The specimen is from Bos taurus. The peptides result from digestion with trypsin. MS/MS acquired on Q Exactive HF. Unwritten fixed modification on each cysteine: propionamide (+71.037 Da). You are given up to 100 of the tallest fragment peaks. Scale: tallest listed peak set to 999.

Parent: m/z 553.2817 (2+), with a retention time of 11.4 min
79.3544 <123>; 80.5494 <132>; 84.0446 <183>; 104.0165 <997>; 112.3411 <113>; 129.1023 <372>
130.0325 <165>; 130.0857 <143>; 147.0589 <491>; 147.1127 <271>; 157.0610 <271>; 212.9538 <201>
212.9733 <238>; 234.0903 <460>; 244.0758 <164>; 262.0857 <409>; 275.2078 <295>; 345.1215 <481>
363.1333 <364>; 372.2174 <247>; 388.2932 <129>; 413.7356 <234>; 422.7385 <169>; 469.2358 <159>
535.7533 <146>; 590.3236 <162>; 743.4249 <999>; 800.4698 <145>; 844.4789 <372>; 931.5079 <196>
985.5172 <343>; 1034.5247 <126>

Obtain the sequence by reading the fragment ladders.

In neutral form, the 2+ precursor at m/z 553.2817 has a mass of 1104.549 Da.

The y-ion series, read from the C-terminus, with a start of 19.018 (water plus a proton):
y1 147.1127: +128.0949 = K
y2 275.2078: +128.0951 = K
y3 388.2932: +113.0854 = L/I
y? 743.4249: +355.1317 = a gap of unknown composition
y? 844.4789: +101.0540 = T
y? 931.5079: +87.0290 = S
What remains between the final y ion and the whole peptide (MH+)? 174.05 = C(+71.04)

b series, reading in from the N-terminus, initial value a proton (1.007):
b2 262.0857: +261.0784 = a gap that fits C(+71.04) + S, or M(+15.99) + N (order open)
b3 363.1333: +101.0476 = T

These singly charged ions give only part of the sequence: CST<gap 355.1317>LKK. Any L could be I.

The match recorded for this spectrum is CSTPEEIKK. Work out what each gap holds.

Gap 355.1317 -> PEE (355.138)
Its calculated mass is 1104.549 Da, and the precursor gives 1104.549.

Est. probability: 0.99
Labelled peaks:
  84.0446 imm(E-H2O)
  129.1023 y1-H2O
  130.0857 y1-NH3
  147.0589 a1
  147.1127 y1
  234.0903 a2
  244.0758 b2-H2O
  262.0857 b2
  275.2078 y2
  345.1215 b3-H2O
  363.1333 b3
  372.2174 y6(2+)
  388.2932 y3
  413.7356 y7-H2O(2+)
  422.7385 y7(2+)
  743.4249 y6
  844.4789 y7
  931.5079 y8